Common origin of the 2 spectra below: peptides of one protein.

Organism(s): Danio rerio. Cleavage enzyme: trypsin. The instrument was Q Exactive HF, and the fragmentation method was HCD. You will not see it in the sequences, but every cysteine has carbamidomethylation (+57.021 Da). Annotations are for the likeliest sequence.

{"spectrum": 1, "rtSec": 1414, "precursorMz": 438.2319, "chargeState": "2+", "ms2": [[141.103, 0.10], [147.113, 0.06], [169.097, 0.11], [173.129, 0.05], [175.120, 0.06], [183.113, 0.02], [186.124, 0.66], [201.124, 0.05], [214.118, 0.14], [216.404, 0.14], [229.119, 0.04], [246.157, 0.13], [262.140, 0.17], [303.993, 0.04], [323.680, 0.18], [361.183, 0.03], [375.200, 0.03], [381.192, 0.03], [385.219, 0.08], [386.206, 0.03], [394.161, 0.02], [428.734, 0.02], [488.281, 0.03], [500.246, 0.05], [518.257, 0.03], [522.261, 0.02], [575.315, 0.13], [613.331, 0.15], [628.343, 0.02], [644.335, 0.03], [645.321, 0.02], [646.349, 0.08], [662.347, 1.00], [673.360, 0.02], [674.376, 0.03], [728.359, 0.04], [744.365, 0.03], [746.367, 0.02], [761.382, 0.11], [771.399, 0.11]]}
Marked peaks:
175.120  y1 +R
246.157  y2 +A
375.200  y3 +E
488.281  y4 +L
575.315  y5 +S
662.347  y6 +S
214.118  b2 +NV
644.335  y6-H2O
645.321  y6-NH3
186.124  a2
173.129  int(SL-CO)
183.113  int(SL-H2O)
201.124  int(SL)
Assignment: NVSSLEAR, secure, 99%

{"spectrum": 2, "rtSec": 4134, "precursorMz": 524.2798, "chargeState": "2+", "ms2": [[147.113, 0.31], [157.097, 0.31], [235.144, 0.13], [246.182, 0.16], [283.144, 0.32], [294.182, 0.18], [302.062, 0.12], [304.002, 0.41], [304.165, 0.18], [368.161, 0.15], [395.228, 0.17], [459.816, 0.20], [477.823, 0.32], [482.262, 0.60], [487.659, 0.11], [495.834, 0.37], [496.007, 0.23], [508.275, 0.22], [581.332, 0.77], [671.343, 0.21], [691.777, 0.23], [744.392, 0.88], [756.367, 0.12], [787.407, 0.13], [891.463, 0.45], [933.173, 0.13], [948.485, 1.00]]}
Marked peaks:
147.113  y1 +K
294.182  y2 +F
395.228  y3 +T
482.262  y4 +S
581.332  y5 +V
744.392  y6 +Y
891.463  y7 +F
948.485  y8 +G
157.097  b2 +VG
304.165  b3 +F
368.161  int(GFY)
Assignment: VGFYVSTFK, secure, 99%

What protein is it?
Amphiphysin isoform X1 (amph, A0A8M3AXC2).

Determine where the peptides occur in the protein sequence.
VGFYVSTFK (199-207), NVSSLEAR (208-215).

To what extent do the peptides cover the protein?
That is 17 of 1305 residues, so 1%.